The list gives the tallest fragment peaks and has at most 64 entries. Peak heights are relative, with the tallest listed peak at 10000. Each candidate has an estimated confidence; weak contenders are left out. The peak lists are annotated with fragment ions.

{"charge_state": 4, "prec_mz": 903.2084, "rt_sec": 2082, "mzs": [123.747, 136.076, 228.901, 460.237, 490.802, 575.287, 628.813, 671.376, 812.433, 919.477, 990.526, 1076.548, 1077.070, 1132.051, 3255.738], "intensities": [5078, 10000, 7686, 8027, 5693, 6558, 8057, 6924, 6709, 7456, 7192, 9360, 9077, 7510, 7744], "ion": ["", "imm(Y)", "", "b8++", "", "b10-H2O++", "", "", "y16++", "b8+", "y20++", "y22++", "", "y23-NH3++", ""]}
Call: RVHPDNTVFTYQGDGDLASIGTAEIIHAAARGEK
Certainty: tentative
Measured neutral mass: 3608.804 Da

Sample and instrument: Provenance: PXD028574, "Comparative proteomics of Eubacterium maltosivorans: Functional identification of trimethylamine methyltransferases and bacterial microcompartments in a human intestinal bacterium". The material is from Eubacterium maltosivorans. Sample details: material: cells; medium: basal medium with 2.5 g/L peptone and 2.5 g/L yeast extract; treatment: carnitine; dose: 20 mM; time: late exponential phase. Protease for the digest: trypsin. Tandem mass spectra were obtained on Orbitrap Exploris 480 by means of HCD fragmentation.